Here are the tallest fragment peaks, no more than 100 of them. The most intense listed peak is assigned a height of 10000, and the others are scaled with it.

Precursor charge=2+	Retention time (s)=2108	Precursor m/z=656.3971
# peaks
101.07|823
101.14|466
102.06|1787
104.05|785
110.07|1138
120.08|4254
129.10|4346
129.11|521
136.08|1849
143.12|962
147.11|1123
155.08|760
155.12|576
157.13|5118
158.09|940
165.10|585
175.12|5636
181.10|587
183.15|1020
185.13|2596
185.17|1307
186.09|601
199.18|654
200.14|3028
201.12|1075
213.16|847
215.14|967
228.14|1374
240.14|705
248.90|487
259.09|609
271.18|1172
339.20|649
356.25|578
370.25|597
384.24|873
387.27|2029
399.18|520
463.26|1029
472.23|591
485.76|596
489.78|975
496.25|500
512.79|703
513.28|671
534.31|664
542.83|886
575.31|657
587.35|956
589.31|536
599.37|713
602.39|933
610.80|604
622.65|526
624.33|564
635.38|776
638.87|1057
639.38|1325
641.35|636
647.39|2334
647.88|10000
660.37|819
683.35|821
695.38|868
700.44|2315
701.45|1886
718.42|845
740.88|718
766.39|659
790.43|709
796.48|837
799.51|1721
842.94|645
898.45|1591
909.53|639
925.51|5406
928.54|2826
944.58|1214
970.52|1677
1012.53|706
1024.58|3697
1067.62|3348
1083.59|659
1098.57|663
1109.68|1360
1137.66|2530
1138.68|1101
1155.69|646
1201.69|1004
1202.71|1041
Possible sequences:
  NIREVLAEVIR - 99%
Modified residues: none; Chemical formula: C57H102N18O17; Monoisotopic mass: 1310.7670 Da; Precursor mass error: +9.6 ppm; Share of listed intensity explained: 57%; From protein: Antitoxin (SAMN02745219_03488, A0A1M6MNP8); Precursor neutral mass: 1310.780 Da
Interpreted peaks:
m/z 647.88: precursor-NH3^2
m/z 175.12: y1
m/z 925.51: b8
m/z 157.13: internal-LA-CO
m/z 1024.58: b9
m/z 1067.62: y9-NH3
m/z 200.14: a2
m/z 928.54: y8
m/z 185.13: internal-LA
m/z 1137.66: b10
m/z 647.39: precursor-H2O^2
m/z 700.44: y6
m/z 387.27: y3
m/z 102.06: imm. E
m/z 799.51: y7
m/z 228.14: b2
m/z 1109.68: a10
m/z 185.17: internal-VL-CO
m/z 271.18: y2-NH3
m/z 463.26: b8^2
m/z 587.35: y5
m/z 158.09: y1-NH3
m/z 542.83: y9^2
m/z 384.24: b3
m/z 213.16: internal-VL
m/z 796.48: b7
m/z 599.37: y10^2
m/z 512.79: b9^2
m/z 513.28: b4
m/z 534.31: y9-NH3^2
m/z 370.25: y3-NH3
m/z 356.25: a3
m/z 129.11: imm. R
m/z 496.25: b4-NH3

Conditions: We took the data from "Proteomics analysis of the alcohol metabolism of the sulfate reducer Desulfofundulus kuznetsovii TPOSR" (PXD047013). The sample material stems from Desulfofundulus sp. TPOSR. Experimental condition: strain: TPOSR (DSM 110707); genome: GCF_011393055.1; material: cells; treatment: lactate (20 mM) as electron donor; time: mid-exponential phase. The peptides come from proteins digested with trypsin. Acquired on Orbitrap Exploris 480 with HCD.